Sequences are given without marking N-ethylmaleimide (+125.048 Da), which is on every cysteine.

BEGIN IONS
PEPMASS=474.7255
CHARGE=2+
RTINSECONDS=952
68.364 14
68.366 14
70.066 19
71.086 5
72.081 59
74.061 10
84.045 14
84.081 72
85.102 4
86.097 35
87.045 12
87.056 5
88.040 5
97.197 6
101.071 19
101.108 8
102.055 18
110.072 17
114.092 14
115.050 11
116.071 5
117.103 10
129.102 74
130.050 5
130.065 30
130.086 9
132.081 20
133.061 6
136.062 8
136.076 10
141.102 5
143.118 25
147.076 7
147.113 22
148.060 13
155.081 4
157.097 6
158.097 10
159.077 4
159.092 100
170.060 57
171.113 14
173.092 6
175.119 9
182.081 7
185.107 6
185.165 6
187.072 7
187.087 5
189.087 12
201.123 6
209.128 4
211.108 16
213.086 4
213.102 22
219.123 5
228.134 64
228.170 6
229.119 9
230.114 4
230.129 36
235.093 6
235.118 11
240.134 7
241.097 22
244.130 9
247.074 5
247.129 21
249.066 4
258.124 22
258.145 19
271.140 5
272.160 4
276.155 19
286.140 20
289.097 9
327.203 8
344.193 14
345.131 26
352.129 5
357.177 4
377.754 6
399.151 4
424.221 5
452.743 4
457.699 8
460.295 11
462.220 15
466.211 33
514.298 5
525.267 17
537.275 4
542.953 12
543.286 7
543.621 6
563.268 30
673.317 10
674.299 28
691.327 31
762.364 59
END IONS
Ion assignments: 147.113 is y1 +K; 276.155 is y2 +E; 462.220 is y4 +GE; 563.268 is y5 +T; 691.327 is y6 +Q; 762.364 is y7 +A; 258.124 is b2 +WA; 129.102 is y1-H2O; 130.086 is y1-NH3; 258.145 is y2-H2O; 673.317 is y6-H2O; 674.299 is y6-NH3; 230.129 is a2; 466.211 is parent-NH3²⁺; 74.061 is imm. T; 84.045 is imm. E-H2O; 84.081 is imm. K-NH3; 101.071 is imm. Q; 101.108 is imm. K; 102.055 is imm. E; 159.092 is imm. W
First choice: WAQTGEEK
Probability correct: 99%
Modified residues: none
Molecular formula: C41H61N11O15
Precursor error: +1.7 ppm
Bond coverage: 6 of 7
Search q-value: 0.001
Protein: Vitellogenin-6 (vit-6, P18948)
Peptide ends: one end was not made by the enzyme
Order not shown by the fragments: G5-E6

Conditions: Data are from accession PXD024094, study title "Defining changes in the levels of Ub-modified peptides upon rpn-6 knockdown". The sample was obtained from Caenorhabditis elegans. Sample details: material: whole worms; genotype: wild type; time: day 5 of adulthood; extract: diGly (K-ε-GG) peptide enrichment; treatment: vector RNAi (control). The digesting enzyme was trypsin. Spectra were recorded on Q Exactive HF using HCD fragmentation.